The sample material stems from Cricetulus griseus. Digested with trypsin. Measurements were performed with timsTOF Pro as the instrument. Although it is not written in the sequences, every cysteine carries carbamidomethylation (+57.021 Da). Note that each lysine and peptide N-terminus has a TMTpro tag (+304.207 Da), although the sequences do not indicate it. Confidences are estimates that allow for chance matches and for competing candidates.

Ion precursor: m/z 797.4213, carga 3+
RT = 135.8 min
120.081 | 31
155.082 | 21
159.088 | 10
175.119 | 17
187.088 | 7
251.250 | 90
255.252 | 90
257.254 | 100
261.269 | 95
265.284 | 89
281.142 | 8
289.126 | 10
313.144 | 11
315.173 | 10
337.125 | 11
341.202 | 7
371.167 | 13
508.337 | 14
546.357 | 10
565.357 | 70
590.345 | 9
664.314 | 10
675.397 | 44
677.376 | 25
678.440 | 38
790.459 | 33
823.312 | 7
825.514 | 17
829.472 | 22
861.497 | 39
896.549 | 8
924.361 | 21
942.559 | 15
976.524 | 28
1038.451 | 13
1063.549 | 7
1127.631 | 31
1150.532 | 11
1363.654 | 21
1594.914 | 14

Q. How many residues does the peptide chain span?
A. 18 residues in total.

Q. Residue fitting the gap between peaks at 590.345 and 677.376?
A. The residue mass of serine (S) is 87.032, which matches the gap of 87.031.

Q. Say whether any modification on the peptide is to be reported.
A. No, there is none to report.

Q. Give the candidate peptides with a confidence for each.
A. VADSIADSGQDMAFLGGK
Conf.: high, 99%

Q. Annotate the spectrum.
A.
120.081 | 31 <immonium F>
155.082 | 21 <?>
159.088 | 10 <?>
175.119 | 17 <?>
187.088 | 7 <?>
251.250 | 90 <?>
255.252 | 90 <?>
257.254 | 100 <?>
261.269 | 95 <?>
265.284 | 89 <?>
281.142 | 8 <?>
289.126 | 10 <?>
313.144 | 11 <?>
315.173 | 10 <?>
337.125 | 11 <?>
341.202 | 7 <?>
371.167 | 13 <?>
508.337 | 14 <y(2)+>
546.357 | 10 <?>
565.357 | 70 <y(3)+>
590.345 | 9 <b(3)+>
664.314 | 10 <?>
675.397 | 44 <?>
677.376 | 25 <b(4)+>
678.440 | 38 <y(4)+>
790.459 | 33 <b(5)+>
823.312 | 7 <?>
825.514 | 17 <y(5)+>
829.472 | 22 <?>
861.497 | 39 <b(6)+>
896.549 | 8 <y(6)+>
924.361 | 21 <?>
942.559 | 15 <?>
976.524 | 28 <b(7)+>
1038.451 | 13 <?>
1063.549 | 7 <b(8)+>
1127.631 | 31 <?>
1150.532 | 11 <?>
1363.654 | 21 <b(11)+>
1594.914 | 14 <?>

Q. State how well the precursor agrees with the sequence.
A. The computed m/z is 797.4221; the error is therefore -1.0 ppm.

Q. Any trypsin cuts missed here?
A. Zero.

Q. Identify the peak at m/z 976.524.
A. The identity of the m/z 976.524 peak is b(7)+: the first 7 residues (VADSIAD), charge 1+.